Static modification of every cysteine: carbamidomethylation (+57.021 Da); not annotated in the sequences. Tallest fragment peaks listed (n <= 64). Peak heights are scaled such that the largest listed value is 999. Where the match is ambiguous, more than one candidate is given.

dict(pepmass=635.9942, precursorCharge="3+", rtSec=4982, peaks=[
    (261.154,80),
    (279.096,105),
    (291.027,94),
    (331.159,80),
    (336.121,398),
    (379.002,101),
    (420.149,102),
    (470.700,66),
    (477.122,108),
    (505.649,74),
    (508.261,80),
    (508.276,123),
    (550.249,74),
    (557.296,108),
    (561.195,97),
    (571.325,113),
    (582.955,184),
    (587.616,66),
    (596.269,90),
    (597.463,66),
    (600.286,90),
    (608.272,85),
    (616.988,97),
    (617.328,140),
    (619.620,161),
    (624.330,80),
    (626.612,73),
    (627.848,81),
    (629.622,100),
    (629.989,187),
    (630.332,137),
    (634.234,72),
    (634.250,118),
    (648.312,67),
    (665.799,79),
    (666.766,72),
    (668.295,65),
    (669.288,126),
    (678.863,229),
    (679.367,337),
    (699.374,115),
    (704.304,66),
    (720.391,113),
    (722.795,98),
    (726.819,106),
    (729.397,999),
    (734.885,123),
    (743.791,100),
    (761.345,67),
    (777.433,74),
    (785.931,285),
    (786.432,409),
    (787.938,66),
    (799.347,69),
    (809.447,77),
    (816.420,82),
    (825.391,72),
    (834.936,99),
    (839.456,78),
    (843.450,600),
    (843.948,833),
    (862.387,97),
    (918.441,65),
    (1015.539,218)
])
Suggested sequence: GYDLTGTALHFINEINK - high, 90%
Modifications: none | Precursor mass error: -1.3 ppm | Bonds covered: 7 of 16 | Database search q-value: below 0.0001 | Measured neutral mass: 1904.961 Da
Ion assignments: 261.154 = y2 | 331.159 = int TGTA | 336.121 = b3 | 550.249 = b5 | 616.988 = y16+++ | 617.328 = y5 | 629.989 = parent-H2O+++ | 630.332 = parent-NH3+++ | 678.863 = y12++ | 679.367 = y12++ iso1 | 720.391 = y13-H2O++ | 729.397 = y13++ | 761.345 = b8-H2O | 777.433 = y14-NH3++ | 785.931 = y14++ | 786.432 = y14++ iso1 | 834.936 = y15-NH3++ | 843.450 = y15++ | 843.948 = y15++ iso1

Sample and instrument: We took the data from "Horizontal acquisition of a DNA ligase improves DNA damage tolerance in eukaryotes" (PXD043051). Sample origin: Adineta vaga. Peptides were produced with trypsin as the protease. Measurements were performed with timsTOF Pro as the instrument.